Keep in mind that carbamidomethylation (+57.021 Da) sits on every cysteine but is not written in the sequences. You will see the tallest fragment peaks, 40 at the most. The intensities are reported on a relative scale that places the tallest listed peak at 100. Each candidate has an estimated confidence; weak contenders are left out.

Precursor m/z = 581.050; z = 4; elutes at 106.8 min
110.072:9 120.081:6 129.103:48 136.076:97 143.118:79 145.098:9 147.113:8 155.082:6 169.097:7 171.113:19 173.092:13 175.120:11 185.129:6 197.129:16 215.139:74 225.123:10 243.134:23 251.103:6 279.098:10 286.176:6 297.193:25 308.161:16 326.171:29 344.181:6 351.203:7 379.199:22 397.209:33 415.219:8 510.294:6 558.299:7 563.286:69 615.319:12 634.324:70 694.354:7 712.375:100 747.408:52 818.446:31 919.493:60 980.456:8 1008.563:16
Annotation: y1 +K 147.113 | y3 +TM 379.199 | y5 +PS 563.286 | y6 +A 634.324 | y7 +L 747.408 | y8 +A 818.446 | y9 +T 919.493 | y1-H2O 129.103 | int(ITA) 286.176 | int(EIT-H2O) 326.171 | int(EIT) 344.181 | int(EITA) 415.219 | Imm-Y 136.076
Candidates:
1. YPGIADRMQKEITALAPSTMK (90%)
Elemental formula: C101H169N27O31S2 | Theoretical neutral mass: 2320.1919 Da | Bond coverage: 7 of 20 | Measured neutral mass: 2320.171 Da | Order taken from the database: Y1-I12, P17-S18, T19-M20

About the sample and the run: The material is from Homo sapiens. Conditions of this sample: strain: HEK293T; material: cells; method: Q Exactive, data-dependent MS/MS. Peptides were fragmented with HCD.